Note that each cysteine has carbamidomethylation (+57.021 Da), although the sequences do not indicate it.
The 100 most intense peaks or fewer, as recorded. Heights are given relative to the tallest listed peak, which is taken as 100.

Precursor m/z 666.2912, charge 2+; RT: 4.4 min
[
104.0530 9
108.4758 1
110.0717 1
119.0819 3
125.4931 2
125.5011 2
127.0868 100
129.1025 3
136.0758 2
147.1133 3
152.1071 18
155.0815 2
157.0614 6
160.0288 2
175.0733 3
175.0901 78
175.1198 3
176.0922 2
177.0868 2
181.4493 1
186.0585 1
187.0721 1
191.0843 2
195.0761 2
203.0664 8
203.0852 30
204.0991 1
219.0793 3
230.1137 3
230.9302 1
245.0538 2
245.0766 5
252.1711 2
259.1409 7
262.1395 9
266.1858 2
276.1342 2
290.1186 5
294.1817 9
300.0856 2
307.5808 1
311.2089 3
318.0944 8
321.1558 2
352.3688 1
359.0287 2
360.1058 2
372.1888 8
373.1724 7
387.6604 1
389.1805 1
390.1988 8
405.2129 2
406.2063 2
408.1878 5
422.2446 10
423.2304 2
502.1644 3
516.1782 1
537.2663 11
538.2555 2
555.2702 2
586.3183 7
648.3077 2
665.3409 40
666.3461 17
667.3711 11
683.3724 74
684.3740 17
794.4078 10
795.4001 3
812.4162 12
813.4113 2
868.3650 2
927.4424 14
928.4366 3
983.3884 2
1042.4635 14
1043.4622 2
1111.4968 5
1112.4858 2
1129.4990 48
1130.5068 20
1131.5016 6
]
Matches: {"AMSDDEPK(cr)QDK": "high, 99%"}
Molecular formula: C54H86N14O23S; Precursor error: -2.4 ppm; Share of listed intensity explained: 61%; Taxon: Escherichia coli; Measured neutral mass: 1330.568 Da; Stretches of unproven order: A1-M2
Annotation:
147.1133: y1
262.1395: y2
390.1988: y3
586.3183: y4
683.3724: y5
812.4162: y6
927.4424: y7
1042.4635: y8
1129.4990: y9
203.0852: b2
290.1186: b3
129.1025: y1-18
372.1888: y3-18
373.1724: y3-17
794.4078: y6-18
1111.4968: y9-18
1112.4858: y9-17
502.1644: b5-18
175.0901: a2
175.0733: internal-SD-28
191.0843: internal-MS-28
203.0664: internal-SD
219.0793: internal-MS
245.0766: internal-DE
266.1858: internal-PK(cr)-28
294.1817: internal-PK(cr)
300.0856: internal-SDD-18
318.0944: internal-SDD
360.1058: internal-DDE
537.2663: internal-PK(cr)QD
104.0530: immonium M
176.0922: a2 isotope
684.3740: y5 isotope
1043.4622: y8 isotope
1130.5068: y9 isotope
1131.5016: y9 2nd isotope

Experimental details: In terms of species, the sample is from Escherichia coli. The sample: material: whole-cell protein; genotype: wild type; extract: crotonyl-lysine peptide enrichment. Cleavage enzyme: trypsin. The instrument in this experiment was Q Exactive; ions were fragmented by HCD.